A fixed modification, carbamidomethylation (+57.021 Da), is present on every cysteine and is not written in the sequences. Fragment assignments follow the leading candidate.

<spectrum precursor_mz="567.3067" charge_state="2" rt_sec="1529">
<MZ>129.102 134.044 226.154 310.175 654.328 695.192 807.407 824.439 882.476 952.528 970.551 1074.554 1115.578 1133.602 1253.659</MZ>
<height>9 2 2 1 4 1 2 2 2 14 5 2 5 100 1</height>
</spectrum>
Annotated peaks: y2 +KY 310.175, b5 654.328, b7 +AV 824.439, b8 +K 952.528, b7-NH3 807.407, prec 1133.602
What it could be:
1) RPREDAVKY | strong, 90%
Modifications: none; Elemental formula: C49H80N16O15; Backbone bonds with an ion: 3 of 8; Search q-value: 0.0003

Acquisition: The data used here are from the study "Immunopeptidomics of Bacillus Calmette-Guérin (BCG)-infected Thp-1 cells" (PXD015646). Sample conditions: organism: Homo sapiens infected with Mycobacterium bovis BCG; strain: THP-1; material: macrophage-like cells (PMA-differentiated); treatment: infection with BCG-GFP; extract: HLA class I-bound peptides (W6/32 immunoprecipitation); fraction: pooled odd HPLC fractions. No protease was added before measurement. Measurements were performed with Orbitrap Fusion Lumos as the instrument.